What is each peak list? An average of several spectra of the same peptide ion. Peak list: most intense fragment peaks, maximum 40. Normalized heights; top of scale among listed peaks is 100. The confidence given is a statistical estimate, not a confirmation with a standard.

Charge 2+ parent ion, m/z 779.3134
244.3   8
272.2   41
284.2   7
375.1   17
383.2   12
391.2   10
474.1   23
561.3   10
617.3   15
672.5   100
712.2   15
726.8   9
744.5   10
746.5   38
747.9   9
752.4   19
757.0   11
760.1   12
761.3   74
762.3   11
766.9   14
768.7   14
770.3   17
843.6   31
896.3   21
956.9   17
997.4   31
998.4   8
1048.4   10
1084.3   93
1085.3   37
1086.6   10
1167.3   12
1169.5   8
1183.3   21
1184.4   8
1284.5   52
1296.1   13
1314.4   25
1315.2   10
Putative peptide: DVC[Carbamidomethyl]VSTDDDC[Carbamidomethyl]FPK [0.99]
PTMs: carbamidomethylation on C3 and carbamidomethylation on C10; Formula: C63H96N16O26S2; Calculated mass: 1556.6123 Da; Share of listed intensity explained: 48%
Annotated peaks: 375.1 = b3 | 391.2 = y3 | 474.1 = b4 | 561.3 = b5 | 672.5 = y11++ | 770.3 = prec-H2O++ | 896.3 = y7 | 997.4 = y8 | 998.4 = y8 iso1 | 1084.3 = y9 | 1085.3 = y9 iso1 | 1167.3 = b10 | 1183.3 = y10 | 1184.4 = y10 iso1 | 1314.4 = b11

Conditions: This sample is of Rattus norvegicus origin. How were the ions fragmented? By CID. Low-resolution MS/MS; allow 0.5 m/z on fragment masses.